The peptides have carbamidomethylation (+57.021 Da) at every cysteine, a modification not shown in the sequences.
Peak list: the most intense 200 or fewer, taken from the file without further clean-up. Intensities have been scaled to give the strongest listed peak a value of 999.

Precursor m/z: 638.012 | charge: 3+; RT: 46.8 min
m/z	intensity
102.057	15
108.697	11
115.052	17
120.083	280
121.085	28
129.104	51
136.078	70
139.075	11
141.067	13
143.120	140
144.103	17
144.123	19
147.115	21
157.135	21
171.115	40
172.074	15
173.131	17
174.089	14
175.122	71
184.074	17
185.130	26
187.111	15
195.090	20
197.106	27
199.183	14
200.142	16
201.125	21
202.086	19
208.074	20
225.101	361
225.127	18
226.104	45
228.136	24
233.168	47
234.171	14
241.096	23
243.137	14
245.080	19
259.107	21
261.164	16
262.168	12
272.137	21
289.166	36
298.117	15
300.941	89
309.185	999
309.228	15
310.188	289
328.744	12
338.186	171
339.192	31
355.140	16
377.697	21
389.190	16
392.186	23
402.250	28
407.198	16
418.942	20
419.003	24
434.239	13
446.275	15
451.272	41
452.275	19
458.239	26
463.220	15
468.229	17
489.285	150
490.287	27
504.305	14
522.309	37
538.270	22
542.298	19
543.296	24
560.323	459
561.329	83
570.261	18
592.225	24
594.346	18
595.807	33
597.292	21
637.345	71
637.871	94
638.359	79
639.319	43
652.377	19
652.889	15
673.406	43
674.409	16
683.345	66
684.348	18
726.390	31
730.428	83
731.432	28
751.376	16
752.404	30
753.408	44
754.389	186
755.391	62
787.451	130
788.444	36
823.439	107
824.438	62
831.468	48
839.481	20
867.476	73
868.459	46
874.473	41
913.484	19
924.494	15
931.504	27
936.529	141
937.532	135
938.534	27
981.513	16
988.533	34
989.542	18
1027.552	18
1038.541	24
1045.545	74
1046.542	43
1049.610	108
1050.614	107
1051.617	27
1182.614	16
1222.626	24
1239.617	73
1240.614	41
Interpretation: KYDYIAIGGGSGGIASINR
Certainty: very strong, 99%
Elemental formula: C84H134N24O27
Calculated mass: 1910.9850 Da
Explained intensity: 34%
Backbone bonds with an ion: 16 of 18
Stretches of unproven order: K1-D3
Identified fragments: 560.32 y5+, 754.39 b6+, 489.29 y4+, 787.45 y8+, 561.33 y5+ isotope, 730.43 y7+, 1045.55 y12+, 867.48 b7+, 1239.62 b13+, 175.12 y1+, 136.08 immonium Y, 683.35 b5+, 755.39 b6+ isotope, 753.41 y16++, 673.41 y6+, 1046.54 y12+ isotope, 1240.61 b13+ isotope, 874.47 y9+, 289.17 y2+, 988.53 y11+, 726.39 a6+, 402.25 y3+, 731.43 y7+ isotope, 490.29 y4+ isotope, 931.50 y10+, 228.14 internal-IGG, 1038.54 b10+, 543.30 y5-NH3+, 392.19 internal-DYI, 377.70 b6++, 272.14 y2-NH3+, 259.11 internal-GGGS, 839.48 a7+, 202.09 internal-GGS, 913.48 y10-H2O+, 570.26 b4+, 684.35 b5+ isotope, 1027.55 y12-H2O+, 989.54 y11+ isotope, 184.07 internal-GGS-H2O, 389.19 b3-H2O+, 674.41 y6+ isotope, 981.51 b9+, 407.20 b3+, 172.07 internal-GGG, 924.49 b8+, 434.24 b7++
Probably mixed in: SHILAITFSER (2+, m/z 637.36): 225.10 b2+, 338.19 b3+, 451.27 b4+, 522.31 b5+, 538.27 y4+, 639.32 y5+, 752.40 y6+, 823.44 y7+, 936.53 y8+, 1049.61 y9+

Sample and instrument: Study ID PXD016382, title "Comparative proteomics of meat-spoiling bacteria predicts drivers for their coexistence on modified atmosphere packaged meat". The sample: material: bacterial cells; medium: meat simulation medium; time: exponential growth phase. Cleavage enzyme: trypsin. Instrument = Q Exactive HF-X; fragmentation = HCD.